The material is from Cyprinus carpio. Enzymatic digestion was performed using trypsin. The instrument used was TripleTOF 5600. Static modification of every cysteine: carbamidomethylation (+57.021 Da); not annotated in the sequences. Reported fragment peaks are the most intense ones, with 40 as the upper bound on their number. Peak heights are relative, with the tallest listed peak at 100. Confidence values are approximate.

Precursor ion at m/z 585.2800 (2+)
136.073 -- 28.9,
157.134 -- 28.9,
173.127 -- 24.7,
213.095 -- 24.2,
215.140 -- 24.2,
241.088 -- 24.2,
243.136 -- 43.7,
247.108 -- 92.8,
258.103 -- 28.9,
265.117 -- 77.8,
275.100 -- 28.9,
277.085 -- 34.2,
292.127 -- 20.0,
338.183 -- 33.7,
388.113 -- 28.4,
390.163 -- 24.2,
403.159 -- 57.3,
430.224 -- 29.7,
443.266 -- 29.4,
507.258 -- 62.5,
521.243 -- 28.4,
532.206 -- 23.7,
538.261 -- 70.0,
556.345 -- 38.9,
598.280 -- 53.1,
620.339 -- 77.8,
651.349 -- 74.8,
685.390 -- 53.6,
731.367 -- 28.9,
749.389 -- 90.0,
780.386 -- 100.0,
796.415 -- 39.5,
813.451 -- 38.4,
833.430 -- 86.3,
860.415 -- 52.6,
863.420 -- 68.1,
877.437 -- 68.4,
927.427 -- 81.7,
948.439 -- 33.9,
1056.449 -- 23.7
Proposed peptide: LEM[Oxidation]EIAEYR [secure]
Formula: C50H80N12O18S; Monoisotopic mass: 1168.5434 Da; Mass error: +1.7 ppm; Intensity explained: 32%; Bonds covered: 6 of 8; Precursor neutral mass: 1168.545 Da; Residues whose order the peaks leave open: A6-E7, Y8-R9
Assigned peaks:
  136.073 Imm-Y
  215.140 a2
  243.136 b2
  338.183 y2
  390.163 b3
  521.243 y4-NH3
  538.261 y4
  651.349 y5
  780.386 y6
  863.420 y7-CH4SO
  927.427 y7
  1056.449 y8